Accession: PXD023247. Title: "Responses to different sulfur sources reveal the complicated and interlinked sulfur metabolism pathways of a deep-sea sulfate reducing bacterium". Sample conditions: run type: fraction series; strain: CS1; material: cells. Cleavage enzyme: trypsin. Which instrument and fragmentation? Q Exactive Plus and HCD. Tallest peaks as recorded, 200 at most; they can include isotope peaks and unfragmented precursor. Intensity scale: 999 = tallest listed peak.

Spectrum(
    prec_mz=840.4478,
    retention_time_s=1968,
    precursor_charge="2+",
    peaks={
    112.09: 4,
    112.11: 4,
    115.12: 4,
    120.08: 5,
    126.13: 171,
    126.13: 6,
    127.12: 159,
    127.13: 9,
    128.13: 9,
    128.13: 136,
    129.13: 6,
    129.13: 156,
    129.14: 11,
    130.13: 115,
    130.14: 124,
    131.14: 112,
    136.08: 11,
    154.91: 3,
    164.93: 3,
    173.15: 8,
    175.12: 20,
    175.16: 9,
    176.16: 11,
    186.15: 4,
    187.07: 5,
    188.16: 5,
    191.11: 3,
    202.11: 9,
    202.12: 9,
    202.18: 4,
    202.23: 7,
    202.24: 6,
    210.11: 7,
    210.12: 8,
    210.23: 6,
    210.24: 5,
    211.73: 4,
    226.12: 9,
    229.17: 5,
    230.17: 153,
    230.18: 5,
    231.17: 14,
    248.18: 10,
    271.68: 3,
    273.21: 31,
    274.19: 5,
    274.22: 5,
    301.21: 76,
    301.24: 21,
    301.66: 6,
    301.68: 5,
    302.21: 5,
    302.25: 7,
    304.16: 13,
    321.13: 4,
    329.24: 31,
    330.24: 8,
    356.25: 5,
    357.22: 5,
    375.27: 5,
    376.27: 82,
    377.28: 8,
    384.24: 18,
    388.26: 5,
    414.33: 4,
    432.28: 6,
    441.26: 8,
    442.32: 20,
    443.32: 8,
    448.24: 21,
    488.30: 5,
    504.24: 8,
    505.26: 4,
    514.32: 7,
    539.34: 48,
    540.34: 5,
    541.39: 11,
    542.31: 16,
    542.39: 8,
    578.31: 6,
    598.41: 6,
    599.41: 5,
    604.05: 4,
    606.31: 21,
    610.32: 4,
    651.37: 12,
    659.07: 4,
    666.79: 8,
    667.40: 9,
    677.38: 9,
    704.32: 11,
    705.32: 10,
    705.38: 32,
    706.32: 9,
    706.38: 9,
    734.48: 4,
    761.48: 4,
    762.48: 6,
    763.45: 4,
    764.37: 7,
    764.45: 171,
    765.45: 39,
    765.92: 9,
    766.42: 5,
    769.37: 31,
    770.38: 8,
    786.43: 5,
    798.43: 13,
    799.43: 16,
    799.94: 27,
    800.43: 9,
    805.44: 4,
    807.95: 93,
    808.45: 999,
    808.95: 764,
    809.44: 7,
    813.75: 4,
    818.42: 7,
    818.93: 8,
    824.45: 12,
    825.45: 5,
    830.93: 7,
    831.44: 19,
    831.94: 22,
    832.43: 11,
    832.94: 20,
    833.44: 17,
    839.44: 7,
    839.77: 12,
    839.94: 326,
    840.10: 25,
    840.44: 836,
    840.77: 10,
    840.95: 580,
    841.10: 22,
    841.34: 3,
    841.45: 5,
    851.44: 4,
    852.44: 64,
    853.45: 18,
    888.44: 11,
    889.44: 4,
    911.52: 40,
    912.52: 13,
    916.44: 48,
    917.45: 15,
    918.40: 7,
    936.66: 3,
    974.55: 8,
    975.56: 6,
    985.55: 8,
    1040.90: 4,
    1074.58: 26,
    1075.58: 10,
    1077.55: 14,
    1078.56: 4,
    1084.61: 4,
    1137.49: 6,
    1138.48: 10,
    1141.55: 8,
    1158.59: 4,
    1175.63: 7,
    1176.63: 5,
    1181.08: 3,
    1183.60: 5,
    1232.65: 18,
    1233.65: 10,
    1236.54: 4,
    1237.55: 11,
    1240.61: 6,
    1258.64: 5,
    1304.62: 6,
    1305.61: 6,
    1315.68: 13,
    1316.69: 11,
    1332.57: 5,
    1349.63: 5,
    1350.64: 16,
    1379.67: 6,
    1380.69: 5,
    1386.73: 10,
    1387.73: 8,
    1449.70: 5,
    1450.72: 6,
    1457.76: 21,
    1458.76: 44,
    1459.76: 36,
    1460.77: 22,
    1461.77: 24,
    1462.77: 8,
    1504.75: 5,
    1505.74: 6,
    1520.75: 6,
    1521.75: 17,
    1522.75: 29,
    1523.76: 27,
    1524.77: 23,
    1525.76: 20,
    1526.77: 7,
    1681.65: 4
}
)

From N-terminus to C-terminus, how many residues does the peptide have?
Peptide length = 10 residues.

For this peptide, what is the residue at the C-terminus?
K, that is, lysine.

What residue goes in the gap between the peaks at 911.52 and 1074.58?
Measured gap 163.06 versus residue mass 163.06: a match to tyrosine (Y).

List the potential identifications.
{"[TMT6plex]-AM[Oxidation]GTYFPQYK[TMT6plex]": "firm"}

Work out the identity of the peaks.
Imm-F = 120.08, reporter = 126.13, reporter = 126.13, reporter = 127.12, reporter = 127.13, reporter = 128.13, reporter = 128.13, reporter = 129.13, reporter = 129.13, reporter = 129.14, reporter = 130.13, reporter = 130.14, reporter = 131.14, Imm-Y = 136.08, whole tag = 230.17, whole tag 13C = 231.17, a1 = 273.21, b1 = 301.21, y1 = 376.27, y1 13C = 377.28, b2-CH4SO = 384.24, b3-CH4SO = 441.26, b2 = 448.24, b3 = 505.26, y2 = 539.34, y2 13C = 540.34, b4-CH4SO = 542.31, a4 = 578.31, b4 = 606.31, y3 = 667.40, b5-CH4SO = 705.38, b5-CH4SO 13C = 706.38, y4 = 764.45, y4 13C = 765.45, b5 = 769.37, b5 13C = 770.38, precursor-CH4SO++ = 808.45, precursor-CH4SO++ 13C = 808.95, precursor-H2O++ = 831.44, precursor-NH3++ = 831.94, precursor-NH3++ 13C = 832.43, precursor-NH3++ 13C2 = 832.94, precursor-NH3++ 13C3 = 833.44, precursor++ = 840.44, precursor++ 13C = 840.95, precursor++ 13C2 = 841.45, b6-CH4SO = 852.44, b6-CH4SO 13C = 853.45, a6 = 888.44, a6 13C = 889.44, y5 = 911.52, y5 13C = 912.52, b6 = 916.44, y6 = 1074.58, y6 13C = 1075.58, b8-CH4SO = 1077.55, b8-CH4SO 13C = 1078.56, b8 = 1141.55, y7 = 1175.63, y7 13C = 1176.63, y8 = 1232.65, y8 13C = 1233.65, b9 = 1304.62, b9 13C = 1305.61, y9-CH4SO = 1315.68, y9-CH4SO 13C = 1316.69, y9 = 1379.67, y9 13C = 1380.69

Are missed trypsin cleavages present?
None were missed.